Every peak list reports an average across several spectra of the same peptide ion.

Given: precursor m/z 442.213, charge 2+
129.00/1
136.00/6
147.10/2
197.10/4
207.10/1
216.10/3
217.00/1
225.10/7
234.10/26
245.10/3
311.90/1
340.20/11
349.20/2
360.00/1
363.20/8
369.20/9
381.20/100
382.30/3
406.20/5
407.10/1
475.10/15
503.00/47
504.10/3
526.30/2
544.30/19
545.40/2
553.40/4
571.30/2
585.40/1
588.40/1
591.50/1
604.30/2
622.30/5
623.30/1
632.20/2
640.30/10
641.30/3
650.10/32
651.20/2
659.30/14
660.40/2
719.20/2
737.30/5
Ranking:
  E[Glu->pyro-Glu]LDYFSK - 0.99
PTMs: cyclisation to pyroglutamate on E1; Molecular formula: C42H58N8O13; Calculated mass: 882.4123 Da; Cleavages seen: 5 of 6; From protein: Phosphoglycerate kinase (pgk1, O60101); Residues: 190-196; Protein's organism: Schizosaccharomyces pombe
Ions assigned: 136.00 is imm. Y, 147.10 is y1, 197.10 is a2, 216.10 is y2-H2O, 225.10 is b2, 234.10 is y2, 340.20 is b3, 363.20 is y3-H2O, 381.20 is y3, 382.30 is y3 iso1, 526.30 is y4-H2O, 544.30 is y4, 545.40 is y4 iso1, 622.30 is a5, 632.20 is b5-H2O, 650.10 is b5, 651.20 is b5 iso1, 659.30 is y5, 660.40 is y5 iso1, 737.30 is b6

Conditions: Origin (species): Schizosaccharomyces pombe. The experiment used CID for fragmentation. Low-resolution MS/MS; allow 0.5 m/z on fragment masses.